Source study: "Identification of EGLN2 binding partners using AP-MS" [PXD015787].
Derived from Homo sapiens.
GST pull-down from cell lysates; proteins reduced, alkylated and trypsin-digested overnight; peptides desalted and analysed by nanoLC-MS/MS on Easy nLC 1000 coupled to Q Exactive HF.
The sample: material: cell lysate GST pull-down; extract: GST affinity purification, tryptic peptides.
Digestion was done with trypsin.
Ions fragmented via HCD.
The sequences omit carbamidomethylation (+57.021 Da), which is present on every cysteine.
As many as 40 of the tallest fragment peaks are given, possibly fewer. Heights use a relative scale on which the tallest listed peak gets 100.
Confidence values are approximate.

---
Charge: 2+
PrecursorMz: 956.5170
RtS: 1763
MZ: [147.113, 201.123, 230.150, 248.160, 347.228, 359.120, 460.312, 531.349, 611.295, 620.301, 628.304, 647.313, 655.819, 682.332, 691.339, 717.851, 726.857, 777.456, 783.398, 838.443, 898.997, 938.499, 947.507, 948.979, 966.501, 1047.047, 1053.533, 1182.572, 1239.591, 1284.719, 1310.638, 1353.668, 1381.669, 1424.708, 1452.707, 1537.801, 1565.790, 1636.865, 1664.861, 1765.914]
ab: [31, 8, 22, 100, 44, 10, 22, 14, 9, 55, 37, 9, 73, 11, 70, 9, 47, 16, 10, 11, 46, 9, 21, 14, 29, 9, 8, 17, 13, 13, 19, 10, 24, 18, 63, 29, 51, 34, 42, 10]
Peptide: DGGELRPLQSEGAAALVTK
Estimated confidence: strong
Also possible: nothing close
Molecular formula: C81H138N24O29 | Theoretical neutral mass: 1911.0062 Da | Error: +6.9 ppm | Bond coverage: 14 of 18 | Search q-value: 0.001 | Source protein: Prolyl hydroxylase EGLN2 (EGLN2, Q96KS0) | Observed mass: 1911.019 Da | Peptide ends: one end was not made by the enzyme | Residues whose order the peaks leave open: G2-E4, L5-R6, P7-L8
Interpreted peaks: 147.113 y1, 201.123 internal-VT, 230.150 y2-H2O, 248.160 y2, 347.228 y3, 359.120 b4, 460.312 y4, 531.349 y5, 611.295 b12-H2O++, 620.301 b12++, 628.304 b6, 647.313 b13-NH3++, 655.819 b13++, 682.332 b14-H2O++, 691.339 b14++, 717.851 b15-H2O++, 726.857 b15++, 777.456 y15++, 783.398 b16++, 838.443 b8, 898.997 y18++, 938.499 a9, 947.507 precursor-H2O++, 966.501 b9, 1053.533 b10, 1182.572 b11, 1239.591 b12, 1284.719 y13, 1310.638 b13, 1353.668 a14, 1381.669 b14, 1424.708 a15, 1452.707 b15, 1537.801 a16, 1565.790 b16, 1636.865 a17, 1664.861 b17, 1765.914 b18